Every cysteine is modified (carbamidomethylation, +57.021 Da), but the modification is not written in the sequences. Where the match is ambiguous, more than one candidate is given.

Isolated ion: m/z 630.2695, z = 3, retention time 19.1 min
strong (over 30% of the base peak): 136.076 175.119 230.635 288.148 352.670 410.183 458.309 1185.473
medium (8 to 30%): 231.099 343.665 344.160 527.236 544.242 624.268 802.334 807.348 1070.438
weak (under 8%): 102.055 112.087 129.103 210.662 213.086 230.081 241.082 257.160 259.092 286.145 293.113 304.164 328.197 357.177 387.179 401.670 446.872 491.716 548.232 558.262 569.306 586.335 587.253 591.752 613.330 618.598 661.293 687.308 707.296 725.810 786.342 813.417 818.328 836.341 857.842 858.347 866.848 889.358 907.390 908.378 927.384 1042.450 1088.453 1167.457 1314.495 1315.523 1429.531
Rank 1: EEYEREAYDEDRER 99%
Modifications: none; Theoretical neutral mass: 1887.7871 Da; Precursor error: -0.2 ppm; Intensity explained: 79%; Protein: Uncharacterized protein (CD630_15810, Q186D6); Residues: 27-40; Precursor neutral mass: 1887.787 Da
Peak assignments: y5^2 at 352.670 | y3^2 at 230.635 | Y immonium at 136.076 | b9 at 1185.473 | y4^2 at 288.148 | y6^2 at 410.183 | y1 at 175.119 | prec-H2O^3 at 624.268 | y5-H2O^2 at 343.665 | y12^3 at 544.242 | y6-NH3 at 802.334 | b8 at 1070.438 | y12-NH3^2 at 807.348 | y5-NH3^2 at 344.160 | y8^2 at 527.236 | a2 at 231.099 | y13^3 at 587.253 | b7 at 907.390 | b7-H2O at 889.358 | a1 at 102.055 | y2 at 304.164 | b2 at 259.092 | b9-H2O at 1167.457 | b2-H2O at 241.082 | y6-NH3^2 at 401.670 | a8 at 1042.450 | y9^2 at 591.752 | y11-NH3^2 at 725.810 | y10-NH3^2 at 661.293 | b13^2+i at 858.347 | b6-H2O at 818.328 | b13^2 at 857.842 | b6 at 836.341 | R-NH3 immonium at 112.087 | y4-NH3 at 558.262 | b11 at 1429.531 | y5-NH3 at 687.308 | y7^2 at 491.716 | b5 at 707.296 | int EY at 293.113 | b10 at 1314.495

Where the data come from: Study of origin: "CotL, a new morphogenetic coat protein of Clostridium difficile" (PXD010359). This one is from Clostridioides difficile 630. Sample conditions: strain: 630; material: spores; extract: total spore proteins, urea 8 M. Digested with trypsin. The instrument in this experiment was Q Exactive HF; ions were fragmented by HCD.